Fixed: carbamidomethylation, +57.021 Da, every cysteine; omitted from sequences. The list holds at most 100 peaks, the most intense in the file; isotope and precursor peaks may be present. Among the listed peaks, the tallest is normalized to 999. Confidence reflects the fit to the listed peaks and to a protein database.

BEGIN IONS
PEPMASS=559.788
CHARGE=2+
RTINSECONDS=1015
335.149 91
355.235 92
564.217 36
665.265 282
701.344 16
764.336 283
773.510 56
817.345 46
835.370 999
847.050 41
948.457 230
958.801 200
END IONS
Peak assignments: 335.149 y2; 564.217 y4; 665.265 y5; 764.336 y6; 355.235 b3
Putative IDs: {"LLQVTNDCR": 0.99}
Modifications: only the fixed ones; Matched intensity: 33%; Backbone bonds with an ion: 4 of 8; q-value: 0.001; Protein: ADF-H domain-containing protein (Poli38472_013911, A0A8K1C299); Position in protein: 59-67; Residues whose order the peaks leave open: L1-Q3, N6-D7, C8-R9

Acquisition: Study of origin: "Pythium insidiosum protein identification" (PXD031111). Organism: Pythium sp. PV So7. Sample conditions: strain: Pi-S; material: cell-free culture filtrate; medium: Sabouraud dextrose broth; time: 7 days; treatment: 37 °C (body temperature). Digestion protease: trypsin. The spectra were recorded on Bruker Daltonics micrOTOF series.